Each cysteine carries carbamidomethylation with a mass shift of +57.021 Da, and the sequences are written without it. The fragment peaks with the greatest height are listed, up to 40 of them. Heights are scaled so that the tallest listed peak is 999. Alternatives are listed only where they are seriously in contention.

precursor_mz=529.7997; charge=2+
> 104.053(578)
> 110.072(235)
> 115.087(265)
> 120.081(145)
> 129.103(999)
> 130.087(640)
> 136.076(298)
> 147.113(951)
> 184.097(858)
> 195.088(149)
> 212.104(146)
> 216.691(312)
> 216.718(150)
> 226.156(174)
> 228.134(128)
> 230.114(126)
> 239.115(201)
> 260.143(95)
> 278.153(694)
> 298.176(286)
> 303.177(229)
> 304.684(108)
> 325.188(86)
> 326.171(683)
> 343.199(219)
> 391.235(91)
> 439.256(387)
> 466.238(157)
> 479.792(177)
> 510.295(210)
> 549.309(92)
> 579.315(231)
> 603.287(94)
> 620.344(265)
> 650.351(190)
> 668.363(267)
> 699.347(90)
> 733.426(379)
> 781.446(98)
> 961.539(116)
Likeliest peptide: PK(succ)IASAIMK (prob. 90%)
Modified residues: succinylation on K2 | Chemical formula: C47H83N11O14S | Calculated mass: 1057.5842 Da | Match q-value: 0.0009 | Protein: Fumarate hydratase, mitochondrial (Fh, P97807) | Location: 111-119 | Neutral mass: 1057.585 Da | Peptide ends: one end was not made by the enzyme | Residues the ladder does not order: S5-A6
What each peak is: 147.11 y1 | 278.15 y2 | 391.24 y3 | 549.31 y5 | 620.34 y6 | 733.43 y7 | 961.54 y8 | 326.17 b2 | 439.26 b3 | 510.30 b4 | 668.36 b6 | 781.45 b7 | 129.10 y1-H2O | 130.09 y1-NH3 | 260.14 y2-H2O | 579.32 b5-H2O | 650.35 b6-H2O | 298.18 a2 | 212.10 internal-ASA-H2O | 230.11 internal-ASA | 343.20 internal-IASA | 104.05 M immonium

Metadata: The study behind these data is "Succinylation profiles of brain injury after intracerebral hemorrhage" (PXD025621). Sample source (organism): Mus musculus. Brain tissue lysed in urea buffer with nicotinamide and trichostatin A, trypsin-digested, succinyllysine peptides enriched with antibody beads, C18 ZipTip desalting; EASY-nLC 1200 reverse-phase gradient, Q Exactive HF(-X) data-dependent HCD, label-free quantification. The sample: strain: C57BL/6; material: brain tissue; treatment: sham (saline injection); time: 3 days after surgery; extract: succinyllysine-enriched peptides. Digest: trypsin. Instrument used: Q Exactive HF. Fragmentation used: HCD.